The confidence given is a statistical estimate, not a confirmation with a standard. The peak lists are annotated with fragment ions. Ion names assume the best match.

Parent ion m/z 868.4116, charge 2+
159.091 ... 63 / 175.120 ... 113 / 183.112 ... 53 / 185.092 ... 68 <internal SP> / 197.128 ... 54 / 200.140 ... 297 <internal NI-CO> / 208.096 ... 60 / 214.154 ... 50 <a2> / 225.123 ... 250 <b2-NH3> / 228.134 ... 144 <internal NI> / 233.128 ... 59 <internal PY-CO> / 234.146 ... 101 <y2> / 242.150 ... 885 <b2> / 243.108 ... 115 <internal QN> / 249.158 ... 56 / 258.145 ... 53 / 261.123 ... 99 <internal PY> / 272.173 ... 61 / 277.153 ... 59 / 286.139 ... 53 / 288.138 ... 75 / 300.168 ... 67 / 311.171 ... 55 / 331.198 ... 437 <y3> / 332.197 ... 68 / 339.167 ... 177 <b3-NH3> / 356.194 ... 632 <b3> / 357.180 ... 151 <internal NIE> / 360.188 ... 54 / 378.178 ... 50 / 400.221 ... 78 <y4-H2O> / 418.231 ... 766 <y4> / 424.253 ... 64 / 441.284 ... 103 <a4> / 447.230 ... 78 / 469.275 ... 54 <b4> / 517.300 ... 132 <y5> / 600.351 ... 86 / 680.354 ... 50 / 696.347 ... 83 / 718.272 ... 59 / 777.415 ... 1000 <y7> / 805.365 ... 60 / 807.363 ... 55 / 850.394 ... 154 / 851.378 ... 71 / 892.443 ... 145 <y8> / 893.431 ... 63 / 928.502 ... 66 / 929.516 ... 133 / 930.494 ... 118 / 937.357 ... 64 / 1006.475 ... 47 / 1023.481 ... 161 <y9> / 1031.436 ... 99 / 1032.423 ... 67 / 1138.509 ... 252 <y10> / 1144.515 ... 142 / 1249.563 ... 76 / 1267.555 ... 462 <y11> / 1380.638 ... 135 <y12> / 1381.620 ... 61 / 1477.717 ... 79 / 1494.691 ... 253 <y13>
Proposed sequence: LQNIEDMDPYVSPSK, probability 0.99
Modified residues: none
Molecular formula: C75H118N18O27S
Calculated monoisotopic mass: 1734.8135 Da
Bond coverage: 11 of 14
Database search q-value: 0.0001
Source protein: Uncharacterized protein (A0A8R2DLR8)
Position in protein: 1770-1784
Species: Bombyx mori
Precursor neutral mass: 1734.809 Da
Residues whose order the peaks leave open: L1-Q2, P9-Y10, S14-K15

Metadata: Sample: Bombyx mori. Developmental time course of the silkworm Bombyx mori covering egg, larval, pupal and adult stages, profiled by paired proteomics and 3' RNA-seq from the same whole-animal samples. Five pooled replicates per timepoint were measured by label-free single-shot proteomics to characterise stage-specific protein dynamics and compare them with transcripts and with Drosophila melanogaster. The sample: material: whole animal; time: egg, freshly laid (white); stage: egg. Cleavage enzyme: trypsin. Run on Orbitrap Exploris 480, fragmented with HCD.